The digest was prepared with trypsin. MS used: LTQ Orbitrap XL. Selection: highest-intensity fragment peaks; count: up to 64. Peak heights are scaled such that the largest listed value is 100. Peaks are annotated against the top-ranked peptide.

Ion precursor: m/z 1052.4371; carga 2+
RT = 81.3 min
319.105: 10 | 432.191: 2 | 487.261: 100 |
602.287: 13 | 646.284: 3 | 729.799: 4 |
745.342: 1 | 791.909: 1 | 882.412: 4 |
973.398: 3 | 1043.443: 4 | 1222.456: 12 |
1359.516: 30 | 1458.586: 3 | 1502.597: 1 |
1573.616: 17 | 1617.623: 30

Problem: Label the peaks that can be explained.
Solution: y(4) at 487.261 | y(5) +D at 602.287 | y(10) at 1222.456 | y(11) +H at 1359.516 | y(12) +V at 1458.586 | y(12)++ at 729.799 | y(13) +D at 1573.616 | y(16)++ +C[+57.0215]LV at 973.398 | b(3) +TGC[+57.0215] at 319.105 | b(4) +L at 432.191 | b(6) +VD at 646.284 | b(7) +V at 745.342 | b(8) +H at 882.412 | b(13) at 1502.597 | b(14) +D at 1617.623 | parent-H2O++ at 1043.443

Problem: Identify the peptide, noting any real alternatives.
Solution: TGC[+57.0215]LVDVHC[+57.0215]DETDDPQSR (prob. 99%)